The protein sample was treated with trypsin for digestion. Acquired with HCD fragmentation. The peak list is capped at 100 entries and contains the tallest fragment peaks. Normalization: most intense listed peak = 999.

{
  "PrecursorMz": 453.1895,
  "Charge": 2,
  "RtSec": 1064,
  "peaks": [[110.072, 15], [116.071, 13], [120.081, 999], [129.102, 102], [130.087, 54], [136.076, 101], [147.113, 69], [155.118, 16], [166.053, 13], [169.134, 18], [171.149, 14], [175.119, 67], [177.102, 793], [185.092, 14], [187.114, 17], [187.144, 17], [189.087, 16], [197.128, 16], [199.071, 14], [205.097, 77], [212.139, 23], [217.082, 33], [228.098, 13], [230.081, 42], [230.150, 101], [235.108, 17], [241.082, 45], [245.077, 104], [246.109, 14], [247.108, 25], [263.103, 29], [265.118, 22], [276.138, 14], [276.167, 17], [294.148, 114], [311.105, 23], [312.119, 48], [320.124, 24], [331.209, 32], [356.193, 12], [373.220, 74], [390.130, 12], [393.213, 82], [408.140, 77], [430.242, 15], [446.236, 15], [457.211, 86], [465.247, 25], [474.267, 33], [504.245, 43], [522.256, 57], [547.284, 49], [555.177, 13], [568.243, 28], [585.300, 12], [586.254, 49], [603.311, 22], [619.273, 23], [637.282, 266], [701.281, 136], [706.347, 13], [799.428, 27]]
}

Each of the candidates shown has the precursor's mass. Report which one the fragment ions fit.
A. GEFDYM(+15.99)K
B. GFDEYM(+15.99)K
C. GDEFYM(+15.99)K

B (GFDEYM(+15.99)K).

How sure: 0.99
Fragment annotation: 120.081 immonium F, 177.102 a2, 637.282 y5-CH4SO, 701.281 y5, 294.148 y2, 245.077 int DE, 129.102 y1-H2O, 230.150 y2-CH4SO, 136.076 immonium Y, 457.211 y3, 393.213 y3-CH4SO, 205.097 b2, 408.140 int DEY, 147.113 y1, 522.256 y4-CH4SO, 130.087 y1-NH3, 586.254 y4, 217.082 int DE-CO, 263.103 int FD, 568.243 y4-H2O, 320.124 b3, 311.105 int YM(+15.99), 235.108 int FD-CO, 276.138 y2-H2O, 555.177 int DEYM(+15.99), 390.130 int DEY-H2O